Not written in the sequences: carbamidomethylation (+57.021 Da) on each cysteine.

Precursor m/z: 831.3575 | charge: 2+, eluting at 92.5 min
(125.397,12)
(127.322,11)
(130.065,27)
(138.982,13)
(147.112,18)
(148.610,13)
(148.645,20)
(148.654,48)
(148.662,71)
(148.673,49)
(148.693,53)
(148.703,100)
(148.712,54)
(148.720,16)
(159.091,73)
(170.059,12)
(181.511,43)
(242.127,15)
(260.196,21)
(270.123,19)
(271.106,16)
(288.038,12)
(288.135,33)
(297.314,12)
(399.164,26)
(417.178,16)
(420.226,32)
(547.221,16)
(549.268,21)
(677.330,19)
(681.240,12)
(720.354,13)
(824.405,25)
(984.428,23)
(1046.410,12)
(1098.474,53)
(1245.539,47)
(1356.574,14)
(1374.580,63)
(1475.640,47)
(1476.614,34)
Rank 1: WTEFNCFQECLK - secure, 99%
PTMs: only the fixed ones | Formula: C74H104N18O22S2 | Source protein: Isoleucine--tRNA ligase, cytoplasmic (IARS1, P41252) | Measured neutral mass: 1660.700 Da
Assigned peaks: 147.112 y1+, 159.091 imm W, 260.196 y2+, 270.123 b2-H2O+, 288.135 b2+, 399.164 b3-H2O+, 417.178 b3+, 420.226 y3+, 549.268 y4+, 677.330 y5+, 824.405 y6+, 984.428 y7+, 1098.474 y8+, 1245.539 y9+, 1356.574 y10-H2O+, 1374.580 y10+, 1475.640 y11+

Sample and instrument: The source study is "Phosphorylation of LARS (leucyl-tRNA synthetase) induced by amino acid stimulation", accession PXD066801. Organism: Homo sapiens. Proteolysis: trypsin. The measurements were made on Orbitrap Eclipse.